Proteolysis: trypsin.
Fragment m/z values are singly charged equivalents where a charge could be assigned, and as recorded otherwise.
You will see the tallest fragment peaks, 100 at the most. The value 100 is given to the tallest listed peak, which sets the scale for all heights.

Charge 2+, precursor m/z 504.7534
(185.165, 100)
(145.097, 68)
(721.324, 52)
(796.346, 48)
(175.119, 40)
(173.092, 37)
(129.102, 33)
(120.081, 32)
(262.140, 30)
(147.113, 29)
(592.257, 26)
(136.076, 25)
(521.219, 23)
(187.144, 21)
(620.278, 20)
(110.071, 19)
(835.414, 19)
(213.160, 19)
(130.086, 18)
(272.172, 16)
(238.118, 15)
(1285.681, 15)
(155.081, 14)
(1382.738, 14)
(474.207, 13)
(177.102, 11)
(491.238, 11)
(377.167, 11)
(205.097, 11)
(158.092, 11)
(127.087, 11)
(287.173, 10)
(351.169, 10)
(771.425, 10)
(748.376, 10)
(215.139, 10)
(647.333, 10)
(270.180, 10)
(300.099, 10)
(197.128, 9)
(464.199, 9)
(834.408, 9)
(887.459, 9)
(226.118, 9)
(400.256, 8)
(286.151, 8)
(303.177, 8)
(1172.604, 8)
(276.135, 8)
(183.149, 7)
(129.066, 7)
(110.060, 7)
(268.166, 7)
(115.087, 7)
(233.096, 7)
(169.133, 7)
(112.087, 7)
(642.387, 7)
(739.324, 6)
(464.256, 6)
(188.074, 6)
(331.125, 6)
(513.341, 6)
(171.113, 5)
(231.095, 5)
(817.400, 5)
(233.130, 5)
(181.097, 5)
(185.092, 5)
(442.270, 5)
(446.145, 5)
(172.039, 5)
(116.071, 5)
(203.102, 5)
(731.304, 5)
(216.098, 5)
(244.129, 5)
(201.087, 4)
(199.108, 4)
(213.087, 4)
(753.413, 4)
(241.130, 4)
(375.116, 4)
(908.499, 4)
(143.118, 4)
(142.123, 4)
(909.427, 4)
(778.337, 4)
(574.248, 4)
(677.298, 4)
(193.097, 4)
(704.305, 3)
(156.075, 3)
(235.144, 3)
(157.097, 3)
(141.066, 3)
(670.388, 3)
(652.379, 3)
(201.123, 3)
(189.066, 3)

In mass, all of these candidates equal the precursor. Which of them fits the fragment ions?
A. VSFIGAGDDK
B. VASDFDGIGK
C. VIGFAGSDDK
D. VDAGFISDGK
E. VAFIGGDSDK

Answer C: VIGFAGSDDK. How many b and y ions does each candidate match? 4 for A, 3 for B, 11 for C, 2 for D and 6 for E.

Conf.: 99%
Matched peaks: 147.113 is y1, 262.140 is y2, 377.167 is y3, 464.199 is y4, 521.219 is y5, 592.257 is y6, 739.324 is y7, 796.346 is y8, 909.427 is y9, 213.160 is b2, 270.180 is b3, 129.102 is y1-H2O, 130.086 is y1-NH3, 244.129 is y2-H2O, 574.248 is y6-H2O, 778.337 is y8-H2O, 185.165 is a2, 216.098 is int AGS, 276.135 is int GFA, 331.125 is int AGSD, 375.116 is int GSDD, 120.081 is F immonium